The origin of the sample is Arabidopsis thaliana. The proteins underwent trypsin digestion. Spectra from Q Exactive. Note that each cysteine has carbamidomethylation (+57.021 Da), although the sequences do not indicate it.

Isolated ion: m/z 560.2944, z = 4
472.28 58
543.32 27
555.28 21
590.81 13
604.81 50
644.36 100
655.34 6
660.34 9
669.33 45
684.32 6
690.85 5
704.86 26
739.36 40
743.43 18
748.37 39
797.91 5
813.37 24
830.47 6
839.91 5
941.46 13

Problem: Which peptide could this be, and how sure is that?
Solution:
#1 KPEAEEEKPAVEASVTAPVEK (99%)

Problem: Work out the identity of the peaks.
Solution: 644.36 y6 | 472.28 y4 | 604.81 b11 2+ | 669.33 b12 2+ | 739.36 b14-H2O 2+ | 748.37 b14 2+ | 543.32 y5 | 704.86 b13 2+ | 813.37 b7 | 555.28 b5 | 743.43 y7 | 941.46 b8 | 660.34 b12-H2O 2+ | 830.47 y8 | 684.32 b6 | 797.91 b15 2+ | 839.91 b16-NH3 2+